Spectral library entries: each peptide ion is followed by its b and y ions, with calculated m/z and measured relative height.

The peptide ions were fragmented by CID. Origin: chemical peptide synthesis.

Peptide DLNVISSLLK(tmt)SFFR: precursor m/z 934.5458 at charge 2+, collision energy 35
322.187 3 y2
343.161 44 b3
442.230 43 b4
469.256 28 y3
555.314 11 b5
556.288 30 y4
570.361 10 y7++
613.877 7 y8++
642.346 5 b6
657.393 26 y9++
700.422 8 b11++
713.935 15 y10++
729.378 8 b7
763.469 34 y11++
773.956 21 b12++
820.490 33 y12++
842.462 33 b8
847.490 38 b13++
877.032 100 y13++
913.546 74 y5
955.546 2 b9
1026.630 31 y6
1139.714 23 y7
1226.746 20 y8
1312.804 20 b10
1313.778 79 y9
1399.836 5 b11
1426.862 33 y10
1525.930 3 y11
1546.904 3 b12
1639.973 5 y12
1693.973 7 b13

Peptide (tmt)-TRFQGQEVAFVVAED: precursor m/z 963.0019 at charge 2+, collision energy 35
487.319 11 b2
532.261 1 y5
538.788 7 b7++
588.322 8 b8++
623.841 23 b9++
634.387 4 b3
697.375 48 b10++
746.909 53 b11++
750.367 1 y7
762.446 4 b4
796.443 53 b12++
797.897 8 y14++
819.467 3 b5
831.962 23 b13++
849.435 10 y8
896.483 100 b14++
947.526 4 b6
978.478 1 y9
1076.569 4 b7
1175.637 5 b8
1246.674 5 b9
1393.743 4 b10
1492.811 3 b11
1591.879 1 b12

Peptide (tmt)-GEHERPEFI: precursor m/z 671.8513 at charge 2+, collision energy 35
279.170 8 y2
287.192 8 b1
416.234 48 b2
419.722 56 b5++
468.248 8 b6++
505.266 28 y4
528.759 4 y8++
532.770 100 b7++
553.293 40 b3
606.304 52 b8++
661.367 36 y5
682.336 40 b4
790.409 12 y6
838.437 32 b5
927.468 52 y7
1056.511 8 y8

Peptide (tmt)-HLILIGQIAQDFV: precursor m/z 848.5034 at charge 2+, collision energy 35
367.229 3 b1
480.313 7 b2
502.826 23 b7++
508.240 3 y4
559.368 23 b8++
579.277 5 y5
593.397 21 b3
594.887 15 b9++
658.916 14 b10++
692.361 4 y6
706.481 20 b4
716.430 100 b11++
789.964 36 b12++
819.565 45 b5
820.420 36 y7
876.587 5 b6
877.441 7 y8
990.525 5 y9
1004.645 15 b7
1103.609 6 y10
1117.729 22 b8
1188.767 15 b9
1216.694 1 y11
1316.825 2 b10